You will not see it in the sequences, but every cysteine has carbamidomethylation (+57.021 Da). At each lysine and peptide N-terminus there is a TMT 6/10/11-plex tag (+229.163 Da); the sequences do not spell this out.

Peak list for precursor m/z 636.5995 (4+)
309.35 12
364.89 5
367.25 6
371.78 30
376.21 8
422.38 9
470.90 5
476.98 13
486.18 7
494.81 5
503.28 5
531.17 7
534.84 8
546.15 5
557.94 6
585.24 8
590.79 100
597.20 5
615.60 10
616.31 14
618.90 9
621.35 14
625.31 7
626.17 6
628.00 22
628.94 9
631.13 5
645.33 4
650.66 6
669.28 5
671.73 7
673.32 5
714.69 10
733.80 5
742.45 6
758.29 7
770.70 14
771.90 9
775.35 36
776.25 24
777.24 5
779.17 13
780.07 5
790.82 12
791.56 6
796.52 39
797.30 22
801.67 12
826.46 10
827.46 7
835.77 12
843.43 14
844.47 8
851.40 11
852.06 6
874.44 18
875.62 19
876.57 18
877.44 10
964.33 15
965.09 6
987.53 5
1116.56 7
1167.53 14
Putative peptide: ATEEDVLEQKVPEATNRR
Certainty: secure, 99%
PTMs: only the fixed ones; Calculated monoisotopic mass: 2542.3757 Da; Share of listed intensity explained: 42%; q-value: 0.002; Residues whose order the peaks leave open: A1-E3, E4-D5, P12-E13, A14-R18
Peak labels: 309.35 [y5 2+]; 422.38 [y7 2+]; 476.98 [y10 3+]; 503.28 [a3]; 531.17 [b3]; 590.79 [y13 3+]; 650.66 [y9 2+]; 714.69 [y10 2+]; 775.35 [b5]; 779.17 [y11 2+]; 801.67 [b10 2+]; 826.46 [y7-NH3 or y12-H2O 2+]; 835.77 [y12 2+]; 843.43 [y7]; 844.47 [y7 isotope]; 851.40 [b11 2+]; 874.44 [b6]; 964.33 [b13 2+]; 987.53 [b7]; 1116.56 [b8]

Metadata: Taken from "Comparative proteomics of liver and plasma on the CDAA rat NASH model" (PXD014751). Taxon: Rattus norvegicus. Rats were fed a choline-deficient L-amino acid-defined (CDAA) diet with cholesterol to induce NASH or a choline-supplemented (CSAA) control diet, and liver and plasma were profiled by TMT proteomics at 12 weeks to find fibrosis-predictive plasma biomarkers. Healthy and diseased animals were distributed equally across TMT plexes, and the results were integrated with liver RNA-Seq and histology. Experimental condition: strain: Han Wistar (RjHan:WI); time: 12 weeks on diet; diet: CDAA and CSAA animals mixed in one TMT plex. Digestion protease: trypsin. The spectra come from Orbitrap Fusion Lumos, and fragmentation was by CID. Fragment tolerance: 0.5 m/z.